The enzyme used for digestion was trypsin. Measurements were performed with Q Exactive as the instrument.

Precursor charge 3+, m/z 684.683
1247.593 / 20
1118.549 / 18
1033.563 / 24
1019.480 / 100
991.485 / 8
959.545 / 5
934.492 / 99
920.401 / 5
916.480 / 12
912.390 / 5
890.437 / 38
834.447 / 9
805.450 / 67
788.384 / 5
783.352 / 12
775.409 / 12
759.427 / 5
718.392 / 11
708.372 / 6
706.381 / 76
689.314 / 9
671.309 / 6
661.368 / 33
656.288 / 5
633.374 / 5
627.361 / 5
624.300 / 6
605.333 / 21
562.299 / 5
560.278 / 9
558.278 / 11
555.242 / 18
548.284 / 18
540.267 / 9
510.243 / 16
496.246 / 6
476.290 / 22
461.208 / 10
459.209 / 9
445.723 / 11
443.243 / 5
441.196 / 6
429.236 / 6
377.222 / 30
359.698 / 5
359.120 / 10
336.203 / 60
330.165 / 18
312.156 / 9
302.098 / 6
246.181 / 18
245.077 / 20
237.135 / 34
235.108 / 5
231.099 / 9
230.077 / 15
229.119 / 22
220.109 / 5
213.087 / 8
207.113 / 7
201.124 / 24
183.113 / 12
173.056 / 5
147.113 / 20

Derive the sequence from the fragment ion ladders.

The precursor m/z of 684.683 at charge 3+ translates to a neutral mass of 2051.027 Da.

The y-ion series, read from the C-terminus, with a start of 19.018 (water plus a proton):
y1 147.113: +128.095 = K
y2 246.181: +99.068 = V
y3 377.222: +131.041 = M
y4 476.290: +99.068 = V
y5 605.333: +129.043 = E
y6 706.381: +101.048 = T
y7 805.450: +99.069 = V
y8 934.492: +129.042 = E
y9 1033.563: +99.071 = V
From: last y ion; to: whole peptide (MH+); difference: 1018.47 = a gap that this step does not resolve

b series, read from the N-terminus, starting from a proton (1.007):
b2 237.135: +236.128 = possibly H + V
b3 336.203: +99.068 = V
b5 548.284: +212.081 = possibly D + P
b6 661.368: +113.084 = L/I
b7 718.392: +57.024 = G
b8 775.409: +57.017 = G
b9 890.437: +115.028 = D
b10 1019.480: +129.043 = E
b11 1118.549: +99.069 = V
b12 1247.593: +129.044 = E

Putting the steps together: (236.128 Da)V(212.081 Da)LGGDEVEVTEVMVK. This is not a full sequence. L stands for leucine or isoleucine, which have the same mass.

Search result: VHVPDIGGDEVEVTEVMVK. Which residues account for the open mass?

- VH: calculated 236.127, observed 236.128
- PD: calculated 212.080, observed 212.081
Whole peptide: calculated 2051.025 Da, measured 2051.027.

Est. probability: 99%
Peak identities:
y1	147.113
internal GD	173.056
internal VT-H2O	183.113
internal VT	201.124
internal PD	213.087
internal DI	229.119
internal GGD	230.077
internal TE	231.099
b2	237.135
internal DE	245.077
y2	246.181
internal GDE	302.098
internal VPD	312.156
internal EVT	330.165
b3	336.203
internal GGDE	359.120
b7²⁺	359.698
y3	377.222
internal VEVT	429.236
b9²⁺	445.723
internal EVTE	459.209
internal TEVM	461.208
y4	476.290
b10²⁺	510.243
b5	548.284
internal PDIGGD	555.242
y5	605.333
b12²⁺	624.300
a6	633.374
b6	661.368
y6	706.381
b7	718.392
b8	775.409
y7	805.450
b9	890.437
y8-H2O	916.480
y8	934.492
a10	991.485
b10	1019.480
y9	1033.563
b11	1118.549
b12	1247.593